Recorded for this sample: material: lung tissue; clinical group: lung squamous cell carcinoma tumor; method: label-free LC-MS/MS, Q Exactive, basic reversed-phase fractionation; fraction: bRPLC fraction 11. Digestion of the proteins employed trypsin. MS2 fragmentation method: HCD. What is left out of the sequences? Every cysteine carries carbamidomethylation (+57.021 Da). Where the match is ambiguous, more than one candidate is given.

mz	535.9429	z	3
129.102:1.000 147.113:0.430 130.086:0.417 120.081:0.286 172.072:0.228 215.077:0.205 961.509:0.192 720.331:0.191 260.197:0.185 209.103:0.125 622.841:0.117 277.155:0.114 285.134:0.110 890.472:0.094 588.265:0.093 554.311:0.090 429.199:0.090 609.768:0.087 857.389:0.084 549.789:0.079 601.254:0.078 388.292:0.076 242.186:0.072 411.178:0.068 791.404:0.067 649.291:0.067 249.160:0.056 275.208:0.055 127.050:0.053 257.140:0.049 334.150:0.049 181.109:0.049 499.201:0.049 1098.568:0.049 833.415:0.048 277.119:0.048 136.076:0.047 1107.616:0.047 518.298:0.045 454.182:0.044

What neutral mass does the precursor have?
By the relation M = (m/z − 1.00728) × 3, M is 1604.807 Da.

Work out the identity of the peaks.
{"y1 +K": 147.11, "y2 +K": 275.21, "y3 +L": 388.29, "y9": 1107.62, "y9++": 554.31, "y10++ +H": 622.84, "b2 +[Carbamyl]-GN": 215.08, "b4 +FH": 499.20, "b10++": 609.77, "y1-H2O": 129.10, "y1-NH3": 130.09, "b10-NH3++": 601.25, "a3": 334.15, "imm(F)": 120.08, "imm(Y)": 136.08}

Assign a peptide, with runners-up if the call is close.
[Carbamyl]-GNFHAVYRDDLKK
Reliability: high

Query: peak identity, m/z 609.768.
The peak at m/z 609.768 is the ion b10++, which here means the first 10 residues (GNFHAVYRDD), charge 2+.

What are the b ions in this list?
b2, b4 and b10.

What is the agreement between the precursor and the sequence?
The calculated m/z comes out at 535.9426, for an error of +0.6 ppm.